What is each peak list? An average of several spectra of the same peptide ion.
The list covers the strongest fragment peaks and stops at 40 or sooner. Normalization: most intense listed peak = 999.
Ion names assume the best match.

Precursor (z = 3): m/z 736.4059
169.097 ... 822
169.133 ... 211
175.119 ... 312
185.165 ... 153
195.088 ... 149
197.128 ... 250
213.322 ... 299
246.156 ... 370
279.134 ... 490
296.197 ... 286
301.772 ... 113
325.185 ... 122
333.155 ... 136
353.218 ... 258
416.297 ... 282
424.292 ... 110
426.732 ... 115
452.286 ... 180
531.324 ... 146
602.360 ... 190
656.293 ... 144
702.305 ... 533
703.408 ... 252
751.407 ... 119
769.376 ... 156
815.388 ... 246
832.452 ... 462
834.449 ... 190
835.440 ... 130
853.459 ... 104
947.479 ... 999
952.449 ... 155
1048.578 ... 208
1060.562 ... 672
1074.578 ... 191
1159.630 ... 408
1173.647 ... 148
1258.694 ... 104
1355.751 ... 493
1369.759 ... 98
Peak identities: 175.119 = y1, 416.297 = y3, 531.324 = y4, 602.360 = y5, 703.408 = y6, 832.452 = y7, 947.479 = y8, 1060.562 = y9, 1159.630 = y10, 1258.694 = y11, 1355.751 = y12, 169.097 = b2, 296.197 = b3, 353.218 = b4, 452.286 = b5, 751.407 = b9, 1048.578 = b12, 834.449 = b10-H2O, 424.292 = a5, 169.133 = int(PV-CO), 197.128 = int(PV), 835.440 = b10-H2O M+1
Putative IDs:
* PAI[Methyl]GVGAGNTPVVIDETADIKR	99%
Matched intensity: 66%; Bonds covered: 16 of 21; From protein: Bifunctional aldehyde-alcohol dehydrogenase AdhE (adhE, P0A9Q7); Position in protein: 208-229; Taxon: Escherichia coli; Order not shown by the fragments: P1-A2, G6-N9, I20-K21

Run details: In terms of species, the sample is from Escherichia coli. How were the ions fragmented? By HCD.